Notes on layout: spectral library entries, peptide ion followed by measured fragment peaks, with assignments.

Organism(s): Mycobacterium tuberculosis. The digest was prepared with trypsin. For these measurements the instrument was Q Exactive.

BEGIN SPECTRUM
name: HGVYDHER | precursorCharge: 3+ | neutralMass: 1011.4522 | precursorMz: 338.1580
          mass  Intensity (%)            Ion
       110.072            100         imm. H
       117.591              5
       129.103             44
       136.075             44         imm. Y
       147.113              9
       151.907              6
       175.118             24             y1
       183.149             10
       195.086             14             b2
       214.069             38
       215.774              5
       248.161             14
       276.144             16         b3-H2O
       290.149             10
       294.154             10             b3
       304.162             14             y2
       304.978             18
       441.218             16             y3
       446.296              7
       508.443              5
       532.357              6
       545.369              6
       719.316              8             y5
END SPECTRUM
ID confidence: near certain, 99%